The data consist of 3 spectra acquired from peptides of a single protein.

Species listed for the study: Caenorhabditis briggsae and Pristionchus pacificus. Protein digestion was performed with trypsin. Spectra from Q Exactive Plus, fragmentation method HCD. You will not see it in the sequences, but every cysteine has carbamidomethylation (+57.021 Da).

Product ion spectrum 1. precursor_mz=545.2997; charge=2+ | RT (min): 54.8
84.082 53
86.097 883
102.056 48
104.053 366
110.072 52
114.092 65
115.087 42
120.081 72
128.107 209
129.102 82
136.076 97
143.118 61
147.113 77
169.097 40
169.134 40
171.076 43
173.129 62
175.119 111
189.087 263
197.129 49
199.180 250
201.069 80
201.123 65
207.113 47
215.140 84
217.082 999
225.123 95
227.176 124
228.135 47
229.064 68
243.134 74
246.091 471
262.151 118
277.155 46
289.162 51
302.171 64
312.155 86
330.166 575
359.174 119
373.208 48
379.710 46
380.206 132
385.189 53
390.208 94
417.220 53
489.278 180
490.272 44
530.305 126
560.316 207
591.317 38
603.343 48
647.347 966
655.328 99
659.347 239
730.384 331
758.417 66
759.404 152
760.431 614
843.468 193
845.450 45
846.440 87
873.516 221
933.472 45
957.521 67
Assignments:
* 86.097 = immonium L/I
* 102.056 = immonium E
* 173.129 = internal IS-28
* 175.119 = y1
* 189.087 = a2
* 199.180 = internal II-28
* 201.123 = internal IS
* 215.140 = internal EI-28
* 217.082 = b2
* 225.123 = internal EI-18
* 227.176 = internal II
* 243.134 = internal EI
* 289.162 = y2
* 302.171 = a3
* 312.155 = b3-18
* 330.166 = b3
* 390.208 = y3
* 489.278 = y4
* 560.316 = y5
* 647.347 = y6
* 760.431 = y7
* 873.516 = y8
Top candidate: SEIISAVTNR [very high]

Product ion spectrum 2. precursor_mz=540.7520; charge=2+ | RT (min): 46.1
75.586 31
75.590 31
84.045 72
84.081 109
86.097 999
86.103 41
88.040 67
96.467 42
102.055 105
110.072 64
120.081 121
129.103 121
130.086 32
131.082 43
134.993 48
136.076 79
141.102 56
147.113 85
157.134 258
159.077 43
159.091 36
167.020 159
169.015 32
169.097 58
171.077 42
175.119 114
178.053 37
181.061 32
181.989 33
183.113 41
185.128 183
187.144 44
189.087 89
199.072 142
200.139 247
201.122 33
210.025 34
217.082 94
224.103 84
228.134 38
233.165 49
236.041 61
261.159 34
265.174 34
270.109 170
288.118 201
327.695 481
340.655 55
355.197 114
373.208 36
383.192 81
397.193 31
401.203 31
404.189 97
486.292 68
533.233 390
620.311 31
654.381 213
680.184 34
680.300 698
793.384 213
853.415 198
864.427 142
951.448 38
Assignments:
* 84.045 = immonium E-18
* 86.097 = immonium L/I
* 88.040 = immonium D
* 102.055 = a1
* 120.081 = immonium F
* 131.082 = internal SA-28
* 157.134 = internal AL-28
* 159.077 = internal SA
* 175.119 = y1
* 185.128 = internal AL
* 189.087 = a2
* 199.072 = b2-18
* 217.082 = b2
* 233.165 = internal LF-28
* 261.159 = internal LF
* 270.109 = b3-18
* 288.118 = b3
* 340.655 = y5^2
* 373.208 = a4
* 383.192 = b4-18
* 397.193 = y6^2
* 401.203 = b4
* 404.189 = y3
* 533.233 = y4
* 680.300 = y5
* 793.384 = y6
* 864.427 = y7
* 951.448 = y8
Top candidate: ESALFENDR [very high]

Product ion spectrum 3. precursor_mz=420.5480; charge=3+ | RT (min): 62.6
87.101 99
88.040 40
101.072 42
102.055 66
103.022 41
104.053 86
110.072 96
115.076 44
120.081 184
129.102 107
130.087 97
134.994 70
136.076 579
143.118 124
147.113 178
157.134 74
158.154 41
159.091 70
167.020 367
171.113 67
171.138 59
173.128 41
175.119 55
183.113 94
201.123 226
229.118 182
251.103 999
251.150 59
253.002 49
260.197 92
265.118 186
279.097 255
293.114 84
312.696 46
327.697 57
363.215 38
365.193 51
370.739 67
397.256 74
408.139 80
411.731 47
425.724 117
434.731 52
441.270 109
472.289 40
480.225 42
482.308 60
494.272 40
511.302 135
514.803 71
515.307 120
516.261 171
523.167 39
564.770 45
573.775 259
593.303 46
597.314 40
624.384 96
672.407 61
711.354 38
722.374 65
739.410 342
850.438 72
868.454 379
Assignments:
* 88.040 = immonium D
* 102.055 = immonium E
* 110.072 = immonium H
* 129.102 = y1-18
* 130.087 = y1-17
* 136.076 = immonium Y
* 147.113 = y1
* 201.123 = a2
* 229.118 = b2
* 251.103 = internal DY-28
* 251.150 = internal HL
* 260.197 = y2
* 265.118 = internal YE-28
* 279.097 = internal DY
* 293.114 = internal YE
* 312.696 = y5^2
* 365.193 = internal LNH
* 397.256 = y3
* 408.139 = internal DYE
* 425.724 = y7-18^2
* 434.731 = y7^2
* 494.272 = y4-17
* 511.302 = y4
* 516.261 = y8^2
* 523.167 = internal DYED
* 564.770 = y9-18^2
* 573.775 = y9^2
* 624.384 = y5
* 739.410 = y6
* 850.438 = y7-18
* 868.454 = y7
Top candidate: IDYEDLNHLK [very high]

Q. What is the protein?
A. Cytochrome P450 (WBGene00095336, A0A2A6C384, Pristionchus pacificus).

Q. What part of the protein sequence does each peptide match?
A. ESALFENDR (192-200), SEIISAVTNR (250-259), IDYEDLNHLK (361-370).

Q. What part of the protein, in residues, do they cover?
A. 6%, that is 29 of 527 residues.